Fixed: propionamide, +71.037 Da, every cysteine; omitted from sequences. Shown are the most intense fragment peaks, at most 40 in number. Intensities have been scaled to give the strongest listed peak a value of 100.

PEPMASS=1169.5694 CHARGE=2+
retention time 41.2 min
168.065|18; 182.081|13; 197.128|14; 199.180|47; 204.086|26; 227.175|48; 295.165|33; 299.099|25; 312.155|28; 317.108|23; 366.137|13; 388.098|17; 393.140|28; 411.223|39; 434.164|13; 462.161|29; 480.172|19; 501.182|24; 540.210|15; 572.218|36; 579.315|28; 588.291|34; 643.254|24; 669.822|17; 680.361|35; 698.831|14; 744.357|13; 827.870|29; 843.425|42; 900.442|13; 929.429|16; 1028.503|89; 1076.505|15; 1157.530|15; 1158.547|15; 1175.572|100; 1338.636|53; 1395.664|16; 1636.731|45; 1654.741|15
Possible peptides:
* VPVDPATYGQFYGGDSYIILY [very high]
PTMs: none
Error: +1.6 ppm
Specificity: one end was not made by the enzyme
Stretches of unproven order: V1-P2, V3-D4, P5-A6, G14-S16, Y17-I19
Assigned peaks: 182.081 y1, 295.165 y2, 197.128 b2, 411.223 b4, 579.315 b6, 680.361 b7, 843.425 b8, 900.442 b9, 1028.503 b10, 1175.572 b11, 1338.636 b12, 1395.664 b13, 1654.741 b16, 1158.547 b11-NH3, 1636.731 b16-H2O, 199.180 int. II-CO, 227.175 int. II, 312.155 int. PVD, 317.108 int. GGDS, 393.140 int. YGGD

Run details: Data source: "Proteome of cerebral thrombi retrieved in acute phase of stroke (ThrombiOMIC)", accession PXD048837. This sample is of Homo sapiens origin. Experimental condition: material: cerebral thrombus; clinical group: acute ischemic stroke with large vessel occlusion; treatment: mechanical thrombectomy; extract: gel portion 130-40 kDa, in-gel tryptic digest. The peptides result from digestion with trypsin. Instrument: Q Exactive (fragmentation by HCD).